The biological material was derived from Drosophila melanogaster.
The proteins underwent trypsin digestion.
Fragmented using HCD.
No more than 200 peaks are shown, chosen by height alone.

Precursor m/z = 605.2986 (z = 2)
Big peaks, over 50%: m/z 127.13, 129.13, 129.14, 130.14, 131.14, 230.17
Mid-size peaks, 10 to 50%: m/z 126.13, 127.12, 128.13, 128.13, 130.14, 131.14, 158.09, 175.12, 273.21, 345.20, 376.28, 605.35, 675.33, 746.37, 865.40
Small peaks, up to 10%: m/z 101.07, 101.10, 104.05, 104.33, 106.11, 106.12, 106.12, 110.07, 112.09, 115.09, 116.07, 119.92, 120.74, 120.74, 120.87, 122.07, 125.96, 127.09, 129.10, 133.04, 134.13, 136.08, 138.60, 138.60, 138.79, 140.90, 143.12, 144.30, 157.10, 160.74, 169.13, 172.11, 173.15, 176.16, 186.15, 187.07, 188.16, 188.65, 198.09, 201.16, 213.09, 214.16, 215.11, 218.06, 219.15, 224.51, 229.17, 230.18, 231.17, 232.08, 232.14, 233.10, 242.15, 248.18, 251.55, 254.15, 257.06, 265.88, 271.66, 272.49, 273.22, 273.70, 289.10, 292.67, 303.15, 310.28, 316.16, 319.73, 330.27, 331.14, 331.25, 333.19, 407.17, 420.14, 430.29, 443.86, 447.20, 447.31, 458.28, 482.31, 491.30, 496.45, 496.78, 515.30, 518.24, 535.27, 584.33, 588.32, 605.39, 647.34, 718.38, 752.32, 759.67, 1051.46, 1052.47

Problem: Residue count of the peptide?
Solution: Residue count: 9.

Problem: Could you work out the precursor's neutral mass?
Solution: The neutral mass is 1208.583 Da, from (m/z − 1.00728) × 2.

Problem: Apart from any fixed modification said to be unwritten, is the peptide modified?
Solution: Yes. Present: a TMT 6/10/11-plex tag on the N-terminus and carbamidomethylation on C4.

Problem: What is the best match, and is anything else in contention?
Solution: [+229.1629]-DIGC[+57.0215]AMTGR [0.99]

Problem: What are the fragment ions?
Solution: y1 = 175.12, y2 = 232.14, y3 = 333.19, y5 = 535.27, y7 = 752.32, y8 = 865.40, b1 = 345.20, b2 = 458.28, b3 = 515.30, b4 = 675.33, b5 = 746.37, y1-NH3 = 158.09, y2-NH3 = 215.11, y3-NH3 = 316.16, y4-NH3 = 447.20, y5-NH3 = 518.24, a2 = 430.29, a4 = 647.34, a5 = 718.38, int. GC[+57.0215]A = 289.10, int. IGC[+57.0215] = 331.14, int. GC[+57.0215]AM = 420.14, M immonium = 104.05, R-NH3 immonium = 112.09, C(cam) immonium = 133.04, whole tag = 230.17, reporter ion = 126.13, reporter ion = 127.12, reporter ion = 127.13, reporter ion = 128.13, reporter ion = 128.13, reporter ion = 129.13, reporter ion = 129.14, reporter ion = 130.14, reporter ion = 130.14, reporter ion = 131.14, reporter ion = 131.14, whole tag iso1 = 231.17

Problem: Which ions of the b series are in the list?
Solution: b1, b2, b3, b4 and b5.